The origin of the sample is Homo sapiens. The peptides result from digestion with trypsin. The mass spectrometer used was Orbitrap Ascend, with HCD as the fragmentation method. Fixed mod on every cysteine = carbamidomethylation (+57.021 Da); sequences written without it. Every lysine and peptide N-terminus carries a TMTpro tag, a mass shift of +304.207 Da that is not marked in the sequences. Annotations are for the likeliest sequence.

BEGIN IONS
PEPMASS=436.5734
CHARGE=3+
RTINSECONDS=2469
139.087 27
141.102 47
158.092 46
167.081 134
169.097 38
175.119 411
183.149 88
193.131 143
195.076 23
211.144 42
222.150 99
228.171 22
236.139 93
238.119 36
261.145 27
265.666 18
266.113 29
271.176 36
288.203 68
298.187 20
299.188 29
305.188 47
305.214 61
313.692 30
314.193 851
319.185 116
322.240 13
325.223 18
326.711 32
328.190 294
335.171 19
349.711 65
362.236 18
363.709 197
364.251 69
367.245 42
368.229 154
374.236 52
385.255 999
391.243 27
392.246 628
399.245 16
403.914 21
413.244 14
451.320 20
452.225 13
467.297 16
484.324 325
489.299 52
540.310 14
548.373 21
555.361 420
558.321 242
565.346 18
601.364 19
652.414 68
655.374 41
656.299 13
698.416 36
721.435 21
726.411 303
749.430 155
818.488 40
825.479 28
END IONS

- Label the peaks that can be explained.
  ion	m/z
y1	175.12
y2	288.20
y3	385.26
y3 2+	193.13
y4	484.32
y5	555.36
y6	652.41
y6 2+	326.71
b1	392.25
b2	489.30
b3	656.30
y1-NH3	158.09
y2-NH3	271.18
y3-H2O	367.25
y3-NH3	368.23
y4-NH3	467.30
y7-H3PO4	721.44
y8-H3PO4	818.49
b3-H3PO4	558.32
b4-H3PO4	655.37
b5-H3PO4	726.41
b6-H3PO4	825.48
a1	364.25
prec-H3PO4 3+	403.91
internal PA-CO	141.10
internal PA	169.10
internal PL-CO	183.15
internal PL	211.14
whole tag	305.21

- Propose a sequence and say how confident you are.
    SPS[Phospho]PAVPLR [98%]